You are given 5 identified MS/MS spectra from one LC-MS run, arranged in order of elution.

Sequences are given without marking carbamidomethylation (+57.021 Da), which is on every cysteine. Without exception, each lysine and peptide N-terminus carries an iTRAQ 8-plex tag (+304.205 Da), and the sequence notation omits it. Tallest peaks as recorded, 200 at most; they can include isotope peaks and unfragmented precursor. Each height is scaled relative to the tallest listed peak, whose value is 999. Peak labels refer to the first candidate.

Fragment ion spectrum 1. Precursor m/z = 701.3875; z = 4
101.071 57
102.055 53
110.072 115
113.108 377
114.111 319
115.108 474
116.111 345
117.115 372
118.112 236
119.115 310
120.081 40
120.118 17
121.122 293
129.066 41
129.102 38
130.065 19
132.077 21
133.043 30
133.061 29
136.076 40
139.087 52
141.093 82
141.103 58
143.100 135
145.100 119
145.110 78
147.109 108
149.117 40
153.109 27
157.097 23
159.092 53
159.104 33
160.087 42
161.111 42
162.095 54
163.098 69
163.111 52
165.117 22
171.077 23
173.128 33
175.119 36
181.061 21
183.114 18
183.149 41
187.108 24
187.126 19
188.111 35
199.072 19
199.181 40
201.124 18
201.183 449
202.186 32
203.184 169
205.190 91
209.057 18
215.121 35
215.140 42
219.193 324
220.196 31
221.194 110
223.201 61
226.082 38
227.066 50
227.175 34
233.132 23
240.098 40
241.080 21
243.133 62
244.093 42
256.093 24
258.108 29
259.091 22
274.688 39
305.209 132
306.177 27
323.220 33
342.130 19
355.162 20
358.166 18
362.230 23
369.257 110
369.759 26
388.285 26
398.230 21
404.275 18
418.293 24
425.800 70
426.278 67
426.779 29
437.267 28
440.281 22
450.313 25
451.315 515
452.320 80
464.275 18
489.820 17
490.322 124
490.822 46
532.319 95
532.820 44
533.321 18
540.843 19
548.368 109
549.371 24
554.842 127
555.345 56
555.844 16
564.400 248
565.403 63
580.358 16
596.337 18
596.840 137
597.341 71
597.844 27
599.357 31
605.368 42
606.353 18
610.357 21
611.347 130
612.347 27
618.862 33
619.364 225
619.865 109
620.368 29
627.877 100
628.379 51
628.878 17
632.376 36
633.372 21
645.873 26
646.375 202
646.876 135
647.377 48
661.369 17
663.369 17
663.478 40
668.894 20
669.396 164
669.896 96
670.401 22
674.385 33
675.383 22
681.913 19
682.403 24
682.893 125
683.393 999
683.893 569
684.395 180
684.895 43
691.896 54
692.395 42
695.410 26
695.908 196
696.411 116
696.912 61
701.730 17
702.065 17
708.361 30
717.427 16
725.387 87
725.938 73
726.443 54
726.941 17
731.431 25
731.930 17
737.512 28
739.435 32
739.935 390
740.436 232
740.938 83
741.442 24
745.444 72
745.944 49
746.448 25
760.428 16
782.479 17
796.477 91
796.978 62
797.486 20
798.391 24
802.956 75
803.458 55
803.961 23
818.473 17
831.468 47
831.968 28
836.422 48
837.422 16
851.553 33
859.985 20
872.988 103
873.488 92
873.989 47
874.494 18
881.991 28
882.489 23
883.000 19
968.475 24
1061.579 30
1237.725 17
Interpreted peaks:
mz,ion
683.393,b6^2+
683.893,b6^2+ isotope
451.315,y1
115.108,tag reporter
739.935,b7^2+
113.108,tag reporter
117.115,tag reporter
116.111,tag reporter
114.111,tag reporter
119.115,tag reporter
121.122,tag reporter
118.112,tag reporter
740.436,b7^2+ isotope
619.364,b5^2+
684.395,b6^2+ 2nd isotope
305.209,intact tag
611.347,y2
554.842,b4^2+
490.322,b3^2+
369.257,b1^2+
619.865,b5^2+ isotope
796.477,b8^2+
725.387,y3
740.938,b7^2+ 2nd isotope
452.320,y1 isotope
425.800,b2^2+
796.978,b8^2+ isotope
101.071,immonium Q
555.345,b4^2+ isotope
102.055,immonium E
836.422,y4-NH3
490.822,b3^2+ isotope
684.895,b6^2+ 3rd isotope
674.385,b6-H2O^2+
708.361,y3-NH3
133.043,immonium C(cam)
620.368,b5^2+ 2nd isotope
737.512,b1
612.347,y2 isotope
306.177,y2^2+
369.759,b1^2+ isotope
968.475,y5
741.442,b7^2+ 3rd isotope
610.357,b5-H2O^2+
797.486,b8^2+ 2nd isotope
1237.725,b5
120.118,tag reporter
555.844,b4^2+ 2nd isotope
837.422,y4-NH3 isotope
Peptide call: KLEEEQIILEDQNCK as its M+1 isotope, almost certain, 98%
Formula: C100[13C]21H205N30[15N]3O39S | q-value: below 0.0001 | Species: Homo sapiens | Precursor neutral mass: 2801.521 Da (M+1 peak) | Order not shown by the fragments: L9-E10, D11-Q12

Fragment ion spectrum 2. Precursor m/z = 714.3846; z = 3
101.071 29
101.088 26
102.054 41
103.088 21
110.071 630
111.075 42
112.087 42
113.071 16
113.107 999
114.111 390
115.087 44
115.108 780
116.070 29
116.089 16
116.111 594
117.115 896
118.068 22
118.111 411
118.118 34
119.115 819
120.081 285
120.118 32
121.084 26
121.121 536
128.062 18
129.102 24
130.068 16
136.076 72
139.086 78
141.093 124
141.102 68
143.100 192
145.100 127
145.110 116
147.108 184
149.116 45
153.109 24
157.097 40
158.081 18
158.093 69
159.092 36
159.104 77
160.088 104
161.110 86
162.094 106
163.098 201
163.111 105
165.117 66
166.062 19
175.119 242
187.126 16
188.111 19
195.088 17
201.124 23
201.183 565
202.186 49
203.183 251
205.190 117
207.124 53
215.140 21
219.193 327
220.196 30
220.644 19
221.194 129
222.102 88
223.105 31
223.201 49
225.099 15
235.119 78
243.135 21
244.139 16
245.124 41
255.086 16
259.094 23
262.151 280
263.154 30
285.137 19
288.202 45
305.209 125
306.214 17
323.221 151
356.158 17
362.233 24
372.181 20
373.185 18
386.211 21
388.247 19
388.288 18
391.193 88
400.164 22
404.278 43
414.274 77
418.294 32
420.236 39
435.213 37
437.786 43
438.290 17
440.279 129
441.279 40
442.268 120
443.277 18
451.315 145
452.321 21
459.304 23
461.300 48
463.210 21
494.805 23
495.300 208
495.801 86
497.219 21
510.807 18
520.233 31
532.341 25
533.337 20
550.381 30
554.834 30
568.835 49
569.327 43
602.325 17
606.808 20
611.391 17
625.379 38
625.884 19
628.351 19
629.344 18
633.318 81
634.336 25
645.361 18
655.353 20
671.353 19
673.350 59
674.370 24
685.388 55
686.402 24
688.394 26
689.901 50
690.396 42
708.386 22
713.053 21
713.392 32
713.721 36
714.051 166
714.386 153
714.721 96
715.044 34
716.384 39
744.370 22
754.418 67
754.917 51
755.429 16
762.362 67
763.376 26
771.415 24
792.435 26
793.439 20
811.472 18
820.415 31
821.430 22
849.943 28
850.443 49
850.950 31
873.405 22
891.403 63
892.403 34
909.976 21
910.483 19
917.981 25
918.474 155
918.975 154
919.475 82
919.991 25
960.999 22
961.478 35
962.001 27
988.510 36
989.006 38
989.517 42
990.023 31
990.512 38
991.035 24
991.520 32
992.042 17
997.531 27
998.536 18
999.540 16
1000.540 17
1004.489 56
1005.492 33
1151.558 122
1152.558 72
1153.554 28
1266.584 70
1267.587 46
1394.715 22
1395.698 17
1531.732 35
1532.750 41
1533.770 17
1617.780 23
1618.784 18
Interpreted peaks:
mz,ion
113.107,tag reporter
117.115,tag reporter
119.115,tag reporter
115.108,tag reporter
110.071,immonium H
116.111,tag reporter
121.121,tag reporter
118.111,tag reporter
114.111,tag reporter
262.151,y2
175.119,y1
495.300,b3^2+
714.051,precursor^3+
714.386,precursor^3+ isotope
1151.558,y9
442.268,b1
714.721,precursor^3+ 2nd isotope
391.193,y3
495.801,b3^2+ isotope
633.318,y5
414.274,a1
1152.558,y9 isotope
1266.584,y10
158.093,y1-NH3
754.418,b7^2+
762.362,y6
891.403,y7
1004.489,y8
754.917,b7^2+ isotope
689.901,b6^2+
568.835,b4^2+
850.443,y11^2+ isotope
1267.587,y10 isotope
437.786,b2^2+
690.396,b6^2+ isotope
112.087,immonium R-NH3
111.075,immonium H isotope
102.054,immonium E
245.124,y2-NH3
625.379,b5^2+
892.403,y7 isotope
118.118,tag reporter
1005.492,y8 isotope
120.118,tag reporter
520.233,y4
850.950,y11^2+ 2nd isotope
263.154,y2 isotope
849.943,y11^2+
1153.554,y9 2nd isotope
708.386,precursor-NH3^3+
625.884,b5^2+ isotope
373.185,y3-H2O
438.290,b2^2+ isotope
244.139,y2-H2O
Peptide call: HKDFLEELEESR as its M+1 isotope, almost certain, 99%
Formula: C80[13C]14H150N24[15N]2O30 | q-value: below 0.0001 | Species: Homo sapiens | Precursor neutral mass: 2140.132 Da (M+1 peak) | Order not shown by the fragments: none

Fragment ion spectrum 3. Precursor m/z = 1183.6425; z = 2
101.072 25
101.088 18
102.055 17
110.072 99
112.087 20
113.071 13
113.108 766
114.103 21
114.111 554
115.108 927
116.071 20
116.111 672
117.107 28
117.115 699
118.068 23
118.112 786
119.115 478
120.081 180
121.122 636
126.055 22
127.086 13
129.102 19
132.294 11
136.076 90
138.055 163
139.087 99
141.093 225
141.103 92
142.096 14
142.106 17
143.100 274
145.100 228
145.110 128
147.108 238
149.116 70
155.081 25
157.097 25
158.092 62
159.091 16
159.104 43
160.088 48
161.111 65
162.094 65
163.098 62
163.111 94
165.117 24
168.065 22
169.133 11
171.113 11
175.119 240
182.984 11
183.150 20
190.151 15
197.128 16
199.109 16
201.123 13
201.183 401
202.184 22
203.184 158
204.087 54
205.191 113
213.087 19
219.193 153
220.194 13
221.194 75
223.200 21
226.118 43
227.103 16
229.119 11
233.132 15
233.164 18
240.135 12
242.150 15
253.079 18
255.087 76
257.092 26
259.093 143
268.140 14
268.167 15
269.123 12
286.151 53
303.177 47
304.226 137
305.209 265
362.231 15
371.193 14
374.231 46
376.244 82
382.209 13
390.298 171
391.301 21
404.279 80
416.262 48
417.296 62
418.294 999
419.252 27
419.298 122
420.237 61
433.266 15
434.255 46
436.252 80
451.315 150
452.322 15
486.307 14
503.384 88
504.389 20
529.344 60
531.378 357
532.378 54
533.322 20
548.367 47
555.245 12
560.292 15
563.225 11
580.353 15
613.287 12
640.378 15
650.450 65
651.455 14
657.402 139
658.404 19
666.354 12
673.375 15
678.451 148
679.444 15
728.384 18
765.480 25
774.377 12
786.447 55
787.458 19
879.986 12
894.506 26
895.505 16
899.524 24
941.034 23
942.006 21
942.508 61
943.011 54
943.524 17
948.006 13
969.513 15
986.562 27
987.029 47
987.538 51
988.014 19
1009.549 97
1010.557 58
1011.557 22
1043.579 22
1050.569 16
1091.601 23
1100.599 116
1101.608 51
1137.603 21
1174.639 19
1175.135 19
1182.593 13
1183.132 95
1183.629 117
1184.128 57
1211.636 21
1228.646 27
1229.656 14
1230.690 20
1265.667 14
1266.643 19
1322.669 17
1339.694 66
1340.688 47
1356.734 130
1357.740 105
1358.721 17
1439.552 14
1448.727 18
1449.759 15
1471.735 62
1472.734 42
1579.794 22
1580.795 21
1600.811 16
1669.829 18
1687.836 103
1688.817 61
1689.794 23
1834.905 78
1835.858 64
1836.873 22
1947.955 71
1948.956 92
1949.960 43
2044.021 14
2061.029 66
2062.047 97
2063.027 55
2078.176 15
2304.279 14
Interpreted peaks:
mz,ion
418.294,b1
115.108,tag reporter
118.112,tag reporter
113.108,tag reporter
117.115,tag reporter
116.111,tag reporter
121.122,tag reporter
114.111,tag reporter
119.115,tag reporter
531.378,b2
175.119,y1
390.298,a1
678.451,b3
657.402,y5
1356.734,y12
419.298,b1 isotope
1183.629,precursor^2+ isotope
1100.599,y10
1357.740,y12 isotope
1687.836,y15
1009.549,b6
1183.132,precursor^2+
1948.956,y17 isotope
503.384,a2
1834.905,y16
1947.955,y17
1339.694,y12-NH3
650.450,a3
1471.735,y13
158.092,y1-NH3
529.344,y4
1010.557,b6 isotope
1184.128,precursor^2+ 2nd isotope
786.447,y6
532.378,b2 isotope
286.151,y2-NH3
1101.608,y10 isotope
416.262,y3
303.177,y2
1340.688,y12-NH3 isotope
1949.960,y17 2nd isotope
1472.734,y13 isotope
117.107,tag reporter
986.562,y8
1228.646,y11
894.506,b5
101.072,immonium Q
765.480,b4
899.524,y7
1043.579,y9
1579.794,b12
1011.557,b6 2nd isotope
114.103,tag reporter
391.301,a1 isotope
1211.636,y11-NH3
1580.795,b12 isotope
1137.603,b7
112.087,immonium R-NH3
504.389,a2 isotope
1175.135,precursor-NH3^2+ isotope
658.404,y5 isotope
1174.639,precursor-NH3^2+
1448.727,b11-H2O
1669.829,y15-H2O
102.055,immonium E
1322.669,b9
895.505,b5 isotope
1600.811,y14
242.150,int(QL)
640.378,y5-NH3
651.455,a3 isotope
371.193,int(LEQ)
1229.656,y11 isotope
1265.667,b8
201.123,int(SL)
Peptide call: LLFSEDQQGGSLEQLLQR as its M+1 isotope, almost certain, 99%
Formula: C96[13C]7H169N28[15N]O34 | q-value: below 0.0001 | Species: Homo sapiens | Precursor neutral mass: 2365.270 Da (M+1 peak) | Order not shown by the fragments: none

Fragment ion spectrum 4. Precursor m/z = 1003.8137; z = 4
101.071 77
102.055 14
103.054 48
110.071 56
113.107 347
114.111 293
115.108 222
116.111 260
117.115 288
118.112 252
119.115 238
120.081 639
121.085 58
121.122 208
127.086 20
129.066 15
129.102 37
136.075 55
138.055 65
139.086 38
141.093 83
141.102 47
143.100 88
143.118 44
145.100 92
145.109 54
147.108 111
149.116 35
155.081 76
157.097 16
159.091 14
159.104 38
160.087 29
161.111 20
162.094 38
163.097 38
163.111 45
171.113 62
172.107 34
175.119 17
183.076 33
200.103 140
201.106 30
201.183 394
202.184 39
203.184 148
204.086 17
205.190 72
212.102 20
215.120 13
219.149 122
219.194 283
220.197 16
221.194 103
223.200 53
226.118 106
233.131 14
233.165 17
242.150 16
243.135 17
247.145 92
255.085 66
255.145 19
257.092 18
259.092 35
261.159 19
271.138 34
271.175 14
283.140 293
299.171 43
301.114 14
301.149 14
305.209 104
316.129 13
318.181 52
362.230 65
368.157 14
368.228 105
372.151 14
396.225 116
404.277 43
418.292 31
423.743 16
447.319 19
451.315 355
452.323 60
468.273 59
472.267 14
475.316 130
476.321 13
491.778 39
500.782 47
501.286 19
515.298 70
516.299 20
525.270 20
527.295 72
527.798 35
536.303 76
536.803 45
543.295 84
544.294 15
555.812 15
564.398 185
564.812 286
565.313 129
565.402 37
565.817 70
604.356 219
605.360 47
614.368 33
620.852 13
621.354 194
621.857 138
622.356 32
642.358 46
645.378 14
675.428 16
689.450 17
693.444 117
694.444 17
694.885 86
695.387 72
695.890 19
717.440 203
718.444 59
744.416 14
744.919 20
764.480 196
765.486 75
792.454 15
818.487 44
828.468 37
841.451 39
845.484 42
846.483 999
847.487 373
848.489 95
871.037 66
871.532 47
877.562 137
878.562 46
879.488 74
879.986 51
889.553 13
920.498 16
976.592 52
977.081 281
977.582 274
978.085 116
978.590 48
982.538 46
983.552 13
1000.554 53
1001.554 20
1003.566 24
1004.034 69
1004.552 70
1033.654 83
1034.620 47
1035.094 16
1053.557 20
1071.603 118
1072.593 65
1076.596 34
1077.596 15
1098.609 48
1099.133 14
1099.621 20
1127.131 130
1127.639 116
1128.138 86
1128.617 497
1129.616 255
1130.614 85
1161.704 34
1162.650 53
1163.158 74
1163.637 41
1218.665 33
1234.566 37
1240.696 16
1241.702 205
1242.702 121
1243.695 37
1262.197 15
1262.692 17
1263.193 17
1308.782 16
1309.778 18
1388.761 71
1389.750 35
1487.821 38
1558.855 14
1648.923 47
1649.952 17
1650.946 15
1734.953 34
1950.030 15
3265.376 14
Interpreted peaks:
mz,ion
846.483,b5
1128.617,b9
847.487,b5 isotope
451.315,y1
113.107,tag reporter
283.140,int(PGAG)
114.111,tag reporter
117.115,tag reporter
977.081,y12^2+
977.582,y12^2+ isotope
116.111,tag reporter
1129.616,b9 isotope
118.112,tag reporter
119.115,tag reporter
115.108,tag reporter
604.356,b3
121.122,tag reporter
1241.702,b10
717.440,b4
764.480,y4
564.398,y2
200.103,int(AQ)
877.562,y5
475.316,b2
1127.131,y16^2+
219.149,int(FV-CO)
1242.702,b10 isotope
1071.603,b8
693.444,y3
978.085,y12^2+ 2nd isotope
396.225,int(PGAGL)
1127.639,y16^2+ isotope
226.118,int(PGA)
305.209,intact tag
848.489,b5 2nd isotope
247.145,int(FV)
1128.138,y16^2+ 2nd isotope
1130.614,b9 2nd isotope
1033.654,y7
101.071,immonium Q
155.081,int(PG)
765.486,y4 isotope
1163.158,y17^2+ isotope
1388.761,b11
871.037,y10^2+
362.230,b1
171.113,int(GL)
452.323,y1 isotope
718.444,b4 isotope
1000.554,b7
1162.650,y17^2+
318.181,int(GLF)
1098.609,y15^2+
978.590,y12^2+ 3rd isotope
605.360,b3 isotope
871.532,y10^2+ isotope
878.562,y5 isotope
982.538,b7-H2O
818.487,a5
143.118,int(GL-CO)
299.171,int(VAQ)
1487.821,b12
1243.695,b10 2nd isotope
828.468,b5-H2O
565.402,y2 isotope
129.102,int(GV-CO)
172.107,int(AQ-CO)
271.138,int(AQA)
1161.704,y8
201.106,int(AQ) isotope
127.086,int(PG-CO)
1001.554,b7 isotope
447.319,a2
261.159,int(LF)
1309.778,y9 isotope
233.165,int(LF-CO)
1262.692,y19^2+ isotope
689.450,a4
694.444,y3 isotope
1263.193,y19^2+ 2nd isotope
243.135,int(LE)
242.150,int(AGL)
675.428,y3-H2O
1308.782,y9
157.097,int(GV)
1262.197,y19^2+
129.066,int(GA)
792.454,int(PDKF)
102.055,immonium E
301.114,int(GGAD)
1558.855,b13
645.378,int(PDK)
476.321,b2 isotope
Peptide call: GLELEPGAGLFVAQAGGADPDKFQGVIAELK as its M+2 isotope, almost certain, 98%
Formula: C161[13C]21H293N44[15N]3O53 | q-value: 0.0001 | Species: Homo sapiens | Precursor neutral mass: 4011.226 Da (M+2 peak) | Order not shown by the fragments: P6-G7, G17-D19, P20-D21, G25-V26

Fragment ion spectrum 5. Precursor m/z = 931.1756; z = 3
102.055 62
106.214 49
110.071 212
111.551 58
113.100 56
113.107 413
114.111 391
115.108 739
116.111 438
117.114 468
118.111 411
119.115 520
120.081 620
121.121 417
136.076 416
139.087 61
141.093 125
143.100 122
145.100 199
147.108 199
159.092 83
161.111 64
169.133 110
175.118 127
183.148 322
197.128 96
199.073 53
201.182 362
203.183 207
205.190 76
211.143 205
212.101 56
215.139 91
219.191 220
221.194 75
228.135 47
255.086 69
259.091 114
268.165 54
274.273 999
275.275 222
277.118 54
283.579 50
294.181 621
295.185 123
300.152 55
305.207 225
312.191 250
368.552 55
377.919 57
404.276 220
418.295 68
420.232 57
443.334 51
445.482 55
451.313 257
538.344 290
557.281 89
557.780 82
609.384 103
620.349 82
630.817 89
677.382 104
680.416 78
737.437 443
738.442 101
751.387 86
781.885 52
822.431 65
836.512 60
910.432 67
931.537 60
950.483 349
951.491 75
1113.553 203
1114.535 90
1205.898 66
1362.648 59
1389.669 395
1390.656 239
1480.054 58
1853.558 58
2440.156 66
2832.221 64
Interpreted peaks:
mz,ion
115.108,tag reporter
294.181,int(PLT-H2O)
119.115,tag reporter
117.114,tag reporter
737.437,y5
116.111,tag reporter
121.121,tag reporter
136.076,immonium Y
113.107,tag reporter
118.111,tag reporter
114.111,tag reporter
950.483,b6
538.344,y2
451.313,y1
312.191,int(PLT)
305.207,intact tag
404.276,b1
1113.553,b7
295.185,int(PLT-H2O) isotope
609.384,y3
738.442,y5 isotope
751.387,b4
620.349,b3
680.416,y4
951.491,b6 isotope
822.431,b5
102.055,immonium E
836.512,y6
Peptide call: VSQ(+0.98)MAQYFEPLTLAAVGAASK, highly likely, 95%
Formula: C112[13C]14H203N29[15N]2O37S | Precursor error: -1.3 ppm | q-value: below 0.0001 | Species: Homo sapiens | Precursor neutral mass: 2790.505 Da | Order not shown by the fragments: S2-Q3, F8-A15

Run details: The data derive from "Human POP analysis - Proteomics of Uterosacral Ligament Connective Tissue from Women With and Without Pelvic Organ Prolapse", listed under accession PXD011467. The biological source of the sample is Homo sapiens. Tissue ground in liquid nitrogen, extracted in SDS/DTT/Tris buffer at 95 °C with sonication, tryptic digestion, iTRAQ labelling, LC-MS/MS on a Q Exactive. Sample details: material: uterosacral ligament connective tissue. The protease here was trypsin. The experiment used Q Exactive as its mass spectrometer.